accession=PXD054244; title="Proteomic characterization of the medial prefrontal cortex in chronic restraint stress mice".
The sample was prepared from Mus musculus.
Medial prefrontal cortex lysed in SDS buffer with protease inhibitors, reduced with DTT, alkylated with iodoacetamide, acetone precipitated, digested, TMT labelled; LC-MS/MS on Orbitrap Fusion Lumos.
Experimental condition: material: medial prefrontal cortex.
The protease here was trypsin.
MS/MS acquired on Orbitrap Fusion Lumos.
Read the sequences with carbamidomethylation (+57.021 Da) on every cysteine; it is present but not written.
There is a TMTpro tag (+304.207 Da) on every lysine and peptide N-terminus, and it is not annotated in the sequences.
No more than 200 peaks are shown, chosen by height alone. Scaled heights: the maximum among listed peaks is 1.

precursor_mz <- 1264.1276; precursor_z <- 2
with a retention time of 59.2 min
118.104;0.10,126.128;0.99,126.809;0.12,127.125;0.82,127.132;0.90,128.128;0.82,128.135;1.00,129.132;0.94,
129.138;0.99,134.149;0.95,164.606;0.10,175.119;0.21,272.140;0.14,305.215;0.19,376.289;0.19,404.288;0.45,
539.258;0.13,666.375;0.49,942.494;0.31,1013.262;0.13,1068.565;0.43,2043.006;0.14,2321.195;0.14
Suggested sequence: VFDFEVSSEDMATLLSYNR - 90%
Modified residues: only the fixed ones
Calculated monoisotopic mass: 2526.2273 Da
Error: +5.3 ppm
Share of listed intensity explained: 93%
Cleavages seen: 6 of 18
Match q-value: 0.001
Taxon: Mus musculus
Precursor neutral mass: 2526.241 Da
Residues the ladder does not order: F2-D3, F4-E5, V6-D10, M11-L15, S16-N18
Interpreted peaks:
- 126.13: reporter
- 127.13: reporter
- 127.13: reporter
- 128.13: reporter
- 128.14: reporter
- 129.13: reporter
- 129.14: reporter
- 134.15: reporter
- 175.12: y1
- 272.14: y2-NH3
- 305.22: intact tag
- 376.29: a1
- 404.29: b1
- 539.26: y4
- 666.38: b3
- 942.49: b5
- 1068.57: y9